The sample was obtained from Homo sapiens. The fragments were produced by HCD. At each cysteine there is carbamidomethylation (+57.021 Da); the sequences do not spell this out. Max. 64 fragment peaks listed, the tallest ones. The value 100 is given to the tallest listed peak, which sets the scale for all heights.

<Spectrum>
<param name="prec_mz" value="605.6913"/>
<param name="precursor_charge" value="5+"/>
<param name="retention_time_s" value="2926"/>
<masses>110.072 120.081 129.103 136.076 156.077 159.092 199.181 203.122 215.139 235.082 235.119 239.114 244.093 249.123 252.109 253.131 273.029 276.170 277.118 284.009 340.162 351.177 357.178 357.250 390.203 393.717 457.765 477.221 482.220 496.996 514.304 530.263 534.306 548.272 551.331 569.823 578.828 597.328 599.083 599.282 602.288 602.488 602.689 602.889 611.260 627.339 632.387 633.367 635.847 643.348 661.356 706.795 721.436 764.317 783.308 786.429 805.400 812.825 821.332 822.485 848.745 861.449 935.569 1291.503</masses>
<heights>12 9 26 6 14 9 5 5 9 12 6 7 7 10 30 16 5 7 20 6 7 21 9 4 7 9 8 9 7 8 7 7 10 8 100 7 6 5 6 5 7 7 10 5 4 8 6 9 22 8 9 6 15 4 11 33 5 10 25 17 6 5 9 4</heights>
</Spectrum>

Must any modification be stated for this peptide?
No.

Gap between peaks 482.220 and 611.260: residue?
The residue mass of glutamate (E) is 129.043, which matches the gap of 129.040.

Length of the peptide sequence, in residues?
Its length is 26 residues.

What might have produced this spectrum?
NHVMEGDWDKAENDLNELKPLVHSPH, probability 0.99

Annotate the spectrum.
immonium H 110.072, y1 156.077, immonium W 159.092, b2-NH3 235.082, y2-H2O 235.119, y4^2+ 239.114, internal EN 244.093, b2 252.109, y2 253.131, y3 340.162, b3 351.177, internal LNE 357.178, y7^2+ 393.717, y8^2+ 457.765, y4 477.221, b4 482.220, y9^2+ 514.304, internal PLVHS 534.306, y10-H2O^2+ 569.823, y10^2+ 578.828, precursor-NH3^5+ 602.288, precursor-NH3^5+ isotope 602.488, precursor-NH3^5+ 2nd isotope 602.689, precursor-NH3^5+ 3rd isotope 602.889, b5 611.260, y11-NH3^2+ 627.339, y11^2+ 635.847, b12^2+ 706.795, b7 783.308, y7 786.429, y21^3+ 805.400, b14-NH3^2+ 812.825, b14^2+ 821.332

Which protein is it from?
WD repeat-containing protein 26 (WDR26, Q9H7D7), residues 165 to 190.

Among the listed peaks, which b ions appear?
b2, b3, b4, b5, b7, b12 and b14.